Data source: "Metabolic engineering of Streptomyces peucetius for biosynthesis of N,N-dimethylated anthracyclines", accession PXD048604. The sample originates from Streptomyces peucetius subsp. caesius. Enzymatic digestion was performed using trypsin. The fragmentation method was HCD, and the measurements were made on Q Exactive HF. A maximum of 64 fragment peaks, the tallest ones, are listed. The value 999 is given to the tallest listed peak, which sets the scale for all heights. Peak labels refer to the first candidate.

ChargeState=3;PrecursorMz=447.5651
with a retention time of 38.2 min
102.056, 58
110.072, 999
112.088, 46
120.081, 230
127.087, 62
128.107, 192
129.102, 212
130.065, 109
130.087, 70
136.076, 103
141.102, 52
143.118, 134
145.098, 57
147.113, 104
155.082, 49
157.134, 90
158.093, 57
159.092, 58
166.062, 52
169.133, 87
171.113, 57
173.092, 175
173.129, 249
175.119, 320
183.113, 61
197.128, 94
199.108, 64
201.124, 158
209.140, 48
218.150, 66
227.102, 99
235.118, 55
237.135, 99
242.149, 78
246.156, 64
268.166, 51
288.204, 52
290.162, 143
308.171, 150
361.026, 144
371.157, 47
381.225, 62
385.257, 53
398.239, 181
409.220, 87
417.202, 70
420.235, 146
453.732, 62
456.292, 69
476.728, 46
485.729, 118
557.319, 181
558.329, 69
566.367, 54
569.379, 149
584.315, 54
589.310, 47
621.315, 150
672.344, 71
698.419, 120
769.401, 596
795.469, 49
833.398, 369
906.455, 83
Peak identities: {"y1 +R": 175.12, "y2 +L": 288.20, "y4 +WM(ox)": 621.32, "y6 +PD": 833.40, "y6^2": 417.20, "y7^2 +H": 485.73, "b2 +VT": 201.12, "b8": 906.46, "b8^2": 453.73, "y1-17": 158.09, "y4-64": 557.32, "y5-64": 672.34, "y6-64": 769.40, "y7-18^2": 476.73, "b2-18": 183.11, "a2": 173.13, "int AVH": 308.17, "int TAVH": 409.22, "immonium H": 110.07, "immonium R-17": 112.09, "immonium W": 159.09}
Best hit: VTAVHPDWM(ox)LR [firm]
Formula: C60H93N17O16S
Monoisotopic mass: 1339.6707 Da
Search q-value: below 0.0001